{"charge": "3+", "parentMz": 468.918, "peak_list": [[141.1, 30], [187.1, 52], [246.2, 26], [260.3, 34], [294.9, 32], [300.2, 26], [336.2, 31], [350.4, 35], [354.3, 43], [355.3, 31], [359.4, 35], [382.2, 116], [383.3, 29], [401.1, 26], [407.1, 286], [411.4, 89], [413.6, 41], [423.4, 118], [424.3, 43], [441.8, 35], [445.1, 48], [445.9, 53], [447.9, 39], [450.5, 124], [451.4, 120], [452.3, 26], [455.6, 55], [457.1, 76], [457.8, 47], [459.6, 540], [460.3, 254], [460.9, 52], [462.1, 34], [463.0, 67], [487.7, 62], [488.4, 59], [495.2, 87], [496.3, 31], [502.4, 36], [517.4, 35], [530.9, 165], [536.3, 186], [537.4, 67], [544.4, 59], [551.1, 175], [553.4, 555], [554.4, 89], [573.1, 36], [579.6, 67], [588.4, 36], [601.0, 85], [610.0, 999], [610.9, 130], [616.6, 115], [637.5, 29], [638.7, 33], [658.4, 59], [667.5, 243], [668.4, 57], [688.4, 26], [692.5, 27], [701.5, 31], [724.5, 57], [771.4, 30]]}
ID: ADIMKEEAEKLK
P(correct): 99%
Mods: none | Formula: C60H105N15O21S | Calculated mass: 1403.7330 Da | Explained intensity: 37% | Precursor neutral mass: 1403.732 Da | Order not fixed by the main ion series: M4-E6, E9-K10, L11-K12
Peak identities:
187.1 → b2+
260.3 → y2+
300.2 → b3+
407.1 → y10+++
517.4 → y4+
553.4 → y9++
588.4 → y5+
601.0 → y10-H2O++
610.0 → y10++
667.5 → y11++
688.4 → b6+

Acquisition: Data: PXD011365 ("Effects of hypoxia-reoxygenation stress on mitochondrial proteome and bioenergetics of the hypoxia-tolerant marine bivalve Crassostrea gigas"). Biological source: Magallana gigas. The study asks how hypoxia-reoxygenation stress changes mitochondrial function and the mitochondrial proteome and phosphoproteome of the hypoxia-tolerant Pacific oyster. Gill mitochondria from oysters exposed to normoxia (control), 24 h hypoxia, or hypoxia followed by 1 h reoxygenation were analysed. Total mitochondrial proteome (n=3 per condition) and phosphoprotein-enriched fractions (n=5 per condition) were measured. Sample conditions: material: gill mitochondria; extract: phosphoprotein-enriched mitochondrial proteins. The proteins underwent trypsin digestion. Fragment masses are of low resolution, good to about 0.5 m/z.